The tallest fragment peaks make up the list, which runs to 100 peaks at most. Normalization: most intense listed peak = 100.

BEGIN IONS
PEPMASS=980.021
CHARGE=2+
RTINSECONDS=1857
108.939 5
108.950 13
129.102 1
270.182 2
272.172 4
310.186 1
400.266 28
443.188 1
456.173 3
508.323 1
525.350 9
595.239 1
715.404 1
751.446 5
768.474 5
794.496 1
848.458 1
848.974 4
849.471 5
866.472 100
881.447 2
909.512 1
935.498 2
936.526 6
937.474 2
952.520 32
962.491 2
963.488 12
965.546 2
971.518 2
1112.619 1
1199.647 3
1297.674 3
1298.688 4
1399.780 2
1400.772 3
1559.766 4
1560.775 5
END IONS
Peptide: FDPTVTVSFHLTVDPRK
How sure: highly likely, 90%
Modified residues: none
Elemental formula: C90H139N23O26
Calculated mass: 1958.0262 Da
Backbone bonds with an ion: 7 of 16
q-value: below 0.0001
Organism: Akkermansia muciniphila
Neutral mass: 1958.027 Da
Order not shown by the fragments: F1-D2, P3-V5, T6-V7, H10-L11, T12-D14, P15-K17
Peak identities:
400.266 → y3
849.471 → y15²⁺ M+1
1560.775 → b14 M+1
848.974 → y15²⁺
1559.766 → b14
1199.647 → y10
1400.772 → y12 M+1
1399.780 → y12
965.546 → y8
971.518 → parent-NH3²⁺
715.404 → y6
129.102 → y1-H2O
1112.619 → y9
443.188 → b4-H2O

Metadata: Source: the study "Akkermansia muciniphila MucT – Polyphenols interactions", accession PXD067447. The biological source of the sample is Akkermansia muciniphila ATCC BAA-835. Conditions of this sample: strain: MucT (ATCC BAA-835); material: cells; medium: basal medium; treatment: vehicle control; time: 21 h. Proteins were proteolysed with trypsin. Acquisition details: instrument Orbitrap Exploris 480, fragmentation HCD.